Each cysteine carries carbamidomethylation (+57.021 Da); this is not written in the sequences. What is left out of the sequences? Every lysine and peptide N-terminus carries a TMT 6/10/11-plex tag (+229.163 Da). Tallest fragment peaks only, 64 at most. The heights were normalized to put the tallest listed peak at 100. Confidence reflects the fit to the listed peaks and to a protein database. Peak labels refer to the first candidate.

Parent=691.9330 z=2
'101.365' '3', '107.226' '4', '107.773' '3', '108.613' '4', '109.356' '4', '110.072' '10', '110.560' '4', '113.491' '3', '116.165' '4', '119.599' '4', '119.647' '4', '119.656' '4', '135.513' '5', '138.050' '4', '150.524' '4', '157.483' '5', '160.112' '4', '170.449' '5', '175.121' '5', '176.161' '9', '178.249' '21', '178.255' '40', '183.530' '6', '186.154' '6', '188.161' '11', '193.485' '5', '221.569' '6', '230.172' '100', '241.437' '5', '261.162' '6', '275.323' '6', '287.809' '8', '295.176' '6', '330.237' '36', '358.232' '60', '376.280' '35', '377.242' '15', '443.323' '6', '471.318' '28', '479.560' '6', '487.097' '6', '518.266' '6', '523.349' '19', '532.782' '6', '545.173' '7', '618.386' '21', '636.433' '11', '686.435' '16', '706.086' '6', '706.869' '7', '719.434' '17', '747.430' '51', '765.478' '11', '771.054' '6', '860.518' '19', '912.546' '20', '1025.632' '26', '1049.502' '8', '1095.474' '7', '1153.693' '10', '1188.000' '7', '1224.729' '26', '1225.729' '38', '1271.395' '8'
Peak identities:
230.172 → tag ion
330.237 → a1
358.232 → b1
376.280 → y1
443.323 → a2
471.318 → b2
523.349 → y2
618.386 → b3
636.433 → y3
719.434 → a4
747.430 → b4
765.478 → y4
860.518 → b5
912.546 → y5
1025.632 → y6
Peptide: QLFEIFK - confident, 99%
Modifications: only the fixed ones | Formula: C62[13C]8H109N11[15N]2O15 | Monoisotopic mass: 1381.8375 Da | Precursor mass error: +10.1 ppm | Explained intensity: 53% | Bond coverage: 6 of 6 | Protein: Transcriptional regulator, Crp/Fnr family (Dhaf_2618, B8FVD5) | Neutral mass: 1381.851 Da

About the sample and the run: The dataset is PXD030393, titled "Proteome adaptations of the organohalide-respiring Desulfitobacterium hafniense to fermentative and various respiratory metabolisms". The sample is from Desulfitobacterium hafniense DCB-2. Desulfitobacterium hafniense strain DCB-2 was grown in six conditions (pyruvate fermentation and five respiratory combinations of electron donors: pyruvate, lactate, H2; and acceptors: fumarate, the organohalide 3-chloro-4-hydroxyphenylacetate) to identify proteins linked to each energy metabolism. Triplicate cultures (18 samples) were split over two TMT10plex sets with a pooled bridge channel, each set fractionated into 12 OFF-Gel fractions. Sample details: strain: DCB-2; material: cells; extract: OFF-Gel peptide fraction; fraction: 05. The proteins underwent trypsin digestion. These are HCD spectra acquired on Orbitrap Fusion Lumos.